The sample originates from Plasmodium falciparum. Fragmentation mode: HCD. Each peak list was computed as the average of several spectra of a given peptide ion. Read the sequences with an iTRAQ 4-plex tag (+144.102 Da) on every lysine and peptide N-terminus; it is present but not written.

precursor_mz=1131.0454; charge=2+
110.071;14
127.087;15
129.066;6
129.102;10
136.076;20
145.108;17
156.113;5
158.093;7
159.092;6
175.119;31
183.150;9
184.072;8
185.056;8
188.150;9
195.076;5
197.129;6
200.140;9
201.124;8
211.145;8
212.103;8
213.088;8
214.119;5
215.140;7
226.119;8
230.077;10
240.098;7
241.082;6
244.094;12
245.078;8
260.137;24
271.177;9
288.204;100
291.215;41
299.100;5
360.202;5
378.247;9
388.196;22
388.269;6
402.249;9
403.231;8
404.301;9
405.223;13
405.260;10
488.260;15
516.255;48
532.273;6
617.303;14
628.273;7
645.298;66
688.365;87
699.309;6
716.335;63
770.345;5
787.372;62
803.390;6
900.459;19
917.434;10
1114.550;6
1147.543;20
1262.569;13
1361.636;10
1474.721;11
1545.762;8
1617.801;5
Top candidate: DQQEAALVDMVNDGVEDLR
Match probability: 99%
Chemical formula: C90[13C]3H153N26[15N]O36S
Matched intensity: 70%
Residues the ladder does not order: M10-V11, G14-V15
Peak identities: 145.108 is tag ion | 158.093 is y1-NH3+ | 175.119 is y1+ | 214.119 is internal VN | 230.077 is internal ND | 245.078 is internal ED | 260.137 is b1+ | 271.177 is y2-NH3+ | 288.204 is y2+ | 360.202 is a2+ | 388.196 is b2+ | 403.231 is y3+ | 488.260 is a3+ | 516.255 is b3+ | 532.273 is y4+ | 617.303 is a4+ | 628.273 is b4-NH3+ | 645.298 is b4+ | 688.365 is y6+ | 699.309 is b5-NH3+ | 716.335 is b5+ | 770.345 is b6-NH3+ | 787.372 is b6+ | 803.390 is y7+ | 900.459 is b7+ | 917.434 is y8+ | 1114.550 is b9+ | 1147.543 is y10+ | 1262.569 is y11+ | 1361.636 is y12+ | 1474.721 is y13+ | 1545.762 is y14+